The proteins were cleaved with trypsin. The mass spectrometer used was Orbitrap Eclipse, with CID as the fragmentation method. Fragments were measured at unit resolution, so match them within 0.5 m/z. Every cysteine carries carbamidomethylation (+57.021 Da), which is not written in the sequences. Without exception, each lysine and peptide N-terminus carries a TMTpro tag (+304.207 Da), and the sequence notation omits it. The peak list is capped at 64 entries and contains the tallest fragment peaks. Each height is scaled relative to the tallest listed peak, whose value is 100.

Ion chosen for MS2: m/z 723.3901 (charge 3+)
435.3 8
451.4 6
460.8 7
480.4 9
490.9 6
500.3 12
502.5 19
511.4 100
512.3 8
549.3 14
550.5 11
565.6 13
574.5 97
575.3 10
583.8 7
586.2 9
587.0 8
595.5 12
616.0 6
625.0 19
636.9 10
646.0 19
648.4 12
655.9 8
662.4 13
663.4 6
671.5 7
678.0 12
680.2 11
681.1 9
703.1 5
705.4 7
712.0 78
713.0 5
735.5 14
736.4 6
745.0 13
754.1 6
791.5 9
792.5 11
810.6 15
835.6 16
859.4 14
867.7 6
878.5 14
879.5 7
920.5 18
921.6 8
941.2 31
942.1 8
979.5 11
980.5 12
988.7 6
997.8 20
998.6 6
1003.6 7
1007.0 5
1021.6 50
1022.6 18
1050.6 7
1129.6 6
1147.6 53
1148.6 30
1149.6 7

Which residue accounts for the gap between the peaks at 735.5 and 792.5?
That is a gap of 57.0, so it matches glycine (G) (residue mass 57.0).

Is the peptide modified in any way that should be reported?
Modifications to report: none.

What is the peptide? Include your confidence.
TELSGQTPATSELNFLR
Est. probability: 0.99
Other contenders: none found

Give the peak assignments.
435.3: y3, 549.3: y4, 662.4: y5, 791.5: y6, 878.5: y7, 979.5: y8, 1050.6: y9, 1147.6: y10, 574.5: y10 2+, 625.0: y11 2+, 648.4: b3, 735.5: b4, 792.5: b5, 920.5: b6, 1021.6: b7, 511.4: b7 2+, 595.5: b9 2+, 646.0: b10 2+, 754.1: b12 2+, 810.6: b13 2+, 867.7: b14 2+, 941.2: b15 2+, 997.8: b16 2+, 1129.6: y10-H2O, 1003.6: b7-H2O, 636.9: b10-H2O 2+, 745.0: b12-H2O 2+, 663.4: y5 isotope, 736.4: b4 isotope, 879.5: y7 isotope, 921.6: b6 isotope, 1022.6: b7 isotope, 1148.6: y10 isotope

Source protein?
FERM domain-containing protein 5 (FRMD5, Q7Z6J6), residues 181 to 197.

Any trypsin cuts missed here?
There are none.